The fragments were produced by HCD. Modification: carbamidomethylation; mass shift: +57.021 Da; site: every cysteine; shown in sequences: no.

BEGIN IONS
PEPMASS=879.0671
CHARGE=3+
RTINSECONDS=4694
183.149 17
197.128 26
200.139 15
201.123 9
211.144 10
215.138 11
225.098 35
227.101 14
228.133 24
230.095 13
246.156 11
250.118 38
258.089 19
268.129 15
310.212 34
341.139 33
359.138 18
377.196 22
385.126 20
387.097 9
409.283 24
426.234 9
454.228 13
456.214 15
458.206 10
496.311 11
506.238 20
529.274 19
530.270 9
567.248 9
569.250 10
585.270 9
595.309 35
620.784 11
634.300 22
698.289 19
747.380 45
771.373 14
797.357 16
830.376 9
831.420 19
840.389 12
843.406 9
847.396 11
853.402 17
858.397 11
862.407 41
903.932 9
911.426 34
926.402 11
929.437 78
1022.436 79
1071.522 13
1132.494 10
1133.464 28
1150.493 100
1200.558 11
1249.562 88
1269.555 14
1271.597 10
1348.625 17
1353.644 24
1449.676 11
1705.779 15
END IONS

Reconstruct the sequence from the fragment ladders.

The precursor has m/z 879.0671 and charge 3+, which gives a neutral mass of 2634.179 Da.

y ladder from the C-terminus, baseline water + proton = 19.018:
y2 246.156: +227.138 = a gap (could be A + R, or L/I + N, or Q + V, in either order)
y3 377.196: +131.040 = M
y4 506.238: +129.042 = E
y5 634.300: +128.062 = Q
y6 747.380: +113.080 = L/I
y7 862.407: +115.027 = D
y8 1022.436: +160.029 = C(+57.02)
y9 1150.493: +128.057 = Q
y10 1249.562: +99.069 = V
y11 1348.625: +99.063 = V
y12 1449.676: +101.051 = T
Difference between MH+ and the last y ion: 1185.51 = a gap that this step does not resolve

b series, N-terminal end first, starting from the mass of a proton (1.007):
b2 197.128: +196.121 = a gap (could be P + V, in either order)
b3 310.212: +113.084 = L/I
b4 409.283: +99.071 = V
b5 496.311: +87.028 = S
b7 771.373: +275.062 = a gap (could be C(+57.02) + D, in either order)
b8 858.397: +87.024 = S
b9 929.437: +71.040 = A

Across the two ladders, b 929.437 to the complement of y 1449.676: 257.08 = a gap (could be C(+57.02) + P, in either order)

Sequence with mass gaps: [gap 196.121]LVS[gap 275.062]SA[gap 257.08]TVVQCDLQEM[gap 227.138]. Each L may be isoleucine.

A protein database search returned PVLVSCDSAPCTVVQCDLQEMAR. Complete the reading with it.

196.121 Da is PV, whose residues add up to 196.121.
275.062 Da is C(+57.02)D, whose residues add up to 275.058.
257.08 Da is PC(+57.02), whose residues add up to 257.083.
227.138 Da is AR, whose residues add up to 227.138.
Peptide mass: 2634.191 Da (calculated).

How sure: firm
Assignments: b2 at 197.128, int VQ-CO at 200.139, int TV at 201.123, int VQ at 228.133, int PC-CO at 230.095, y2 at 246.156, int PC at 258.089, b3 at 310.212, int PCT at 359.138, y3 at 377.196, b4 at 409.283, int PCTV at 458.206, b5 at 496.311, y4 at 506.238, y5 at 634.300, y6 at 747.380, b7 at 771.373, b8-H2O at 840.389, b8 at 858.397, y7 at 862.407, b9-H2O at 911.426, b9 at 929.437, y8 at 1022.436, y9-H2O at 1132.494, y9-NH3 at 1133.464, y9 at 1150.493, y10 at 1249.562, y11 at 1348.625, y12 at 1449.676